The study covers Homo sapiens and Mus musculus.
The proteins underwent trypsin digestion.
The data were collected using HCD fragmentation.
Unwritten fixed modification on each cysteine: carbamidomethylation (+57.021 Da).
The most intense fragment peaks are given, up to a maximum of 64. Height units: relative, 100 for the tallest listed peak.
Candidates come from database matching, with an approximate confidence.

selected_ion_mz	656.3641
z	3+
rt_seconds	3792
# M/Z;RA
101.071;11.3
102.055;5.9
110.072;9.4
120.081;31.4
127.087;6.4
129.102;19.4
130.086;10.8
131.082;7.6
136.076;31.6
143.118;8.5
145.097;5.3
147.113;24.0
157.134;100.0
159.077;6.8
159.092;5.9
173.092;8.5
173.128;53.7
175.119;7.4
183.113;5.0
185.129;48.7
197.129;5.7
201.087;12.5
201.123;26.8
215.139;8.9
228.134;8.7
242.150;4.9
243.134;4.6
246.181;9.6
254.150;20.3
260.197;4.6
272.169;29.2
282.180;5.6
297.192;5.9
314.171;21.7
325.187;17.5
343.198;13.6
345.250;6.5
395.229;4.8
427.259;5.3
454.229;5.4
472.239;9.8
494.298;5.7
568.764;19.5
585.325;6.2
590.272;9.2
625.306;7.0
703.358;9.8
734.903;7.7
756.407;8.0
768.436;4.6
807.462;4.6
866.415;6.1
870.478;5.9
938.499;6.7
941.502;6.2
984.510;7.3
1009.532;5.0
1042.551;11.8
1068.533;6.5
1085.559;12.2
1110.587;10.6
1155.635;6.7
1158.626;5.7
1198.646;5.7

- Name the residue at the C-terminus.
  K, lysine.

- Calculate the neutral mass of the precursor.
  Subtract 1.00728 from the m/z and multiply the result by 3: 1966.070 Da.

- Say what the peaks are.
  147.11 [y1+ +K], 246.18 [y2+ +V], 345.25 [y3+ +V], 173.13 [y3++], 768.44 [y6+ +HER[Deamidated]], 984.51 [y8+ +SE], 1085.56 [y9+ +T], 1198.65 [y10+ +L], 756.41 [y13++ +AEL], 185.13 [b2+ +AL], 343.20 [b4+ +SA], 129.10 [y1-H2O+], 130.09 [y1-NH3+], 1068.53 [y9-NH3+], 254.15 [b3-H2O+], 325.19 [b4-H2O+], 157.13 [a2+], 131.08 [internal SA-CO], 159.08 [internal SA], 173.09 [internal AE-CO], 183.11 [internal LS-H2O], 197.13 [internal LT-H2O], 201.09 [internal AE], 201.12 [internal LS], 215.14 [internal LT], 243.13 [internal EL], 314.17 [internal IAE], 102.06 [E immonium], 110.07 [H immonium]

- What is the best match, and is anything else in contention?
  1. ALSAIAELLTSEHER[Deamidated]VVK: probable, 90%

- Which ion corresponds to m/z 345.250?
  The signal at m/z 345.250 is annotated y3+: the last 3 residues (VVK), charge 1+.

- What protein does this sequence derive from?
  Catenin delta-1 (Ctnnd1, P30999, Mus musculus), residues 711 to 728; number of other genes with the same peptide: 1.

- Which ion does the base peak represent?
  For m/z 157.134, the assignment is a2+: the first 2 residues (AL), charge 1+, minus CO.